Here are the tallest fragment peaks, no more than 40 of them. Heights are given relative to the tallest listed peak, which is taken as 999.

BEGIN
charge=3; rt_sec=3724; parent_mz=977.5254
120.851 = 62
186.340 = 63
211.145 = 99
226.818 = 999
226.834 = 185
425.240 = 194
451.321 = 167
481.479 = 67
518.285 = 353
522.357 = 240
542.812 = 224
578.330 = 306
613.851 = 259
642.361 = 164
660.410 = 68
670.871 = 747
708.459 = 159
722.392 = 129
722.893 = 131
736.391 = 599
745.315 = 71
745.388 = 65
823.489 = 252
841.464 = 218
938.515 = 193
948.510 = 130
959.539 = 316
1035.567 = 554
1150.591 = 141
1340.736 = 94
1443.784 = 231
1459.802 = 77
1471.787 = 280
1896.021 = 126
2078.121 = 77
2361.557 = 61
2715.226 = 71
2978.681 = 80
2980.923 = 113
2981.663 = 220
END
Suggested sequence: (+304.21)-RGAAPAAGGAAAGGMPLVDPN(+0.98)DSVAK(+304.21), probability 0.99
PTMs: a TMTpro tag on the N-terminus, deamidation on N21 and a TMTpro tag on K26
Elemental formula: C113[13C]14H210N32[15N]4O40S
Calculated mass: 2929.5577 Da
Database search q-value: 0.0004
Precursor neutral mass: 2929.554 Da
Order not shown by the fragments: R1-A4, P5-A10, P16-L17, S23-V24
Explained peaks:
- internal PL, 211.15
- internal PLVD, 425.24
- y1, 451.32
- y7++, 518.29
- y2, 522.36
- b10++, 542.81
- b11++, 578.33
- b12++, 613.85
- b13++, 642.36
- b4, 660.41
- b14++, 670.87
- y4, 708.46
- b15++, 736.39
- y5, 823.49
- b17++, 841.46
- y6, 938.52
- b19++, 948.51
- y7, 1035.57
- y8, 1150.59
- b14, 1340.74
- a15, 1443.78
- y11, 1459.80
- b15, 1471.79
- b19, 1896.02

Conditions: Proteins were digested with trypsin. Spectra from Orbitrap Fusion Lumos.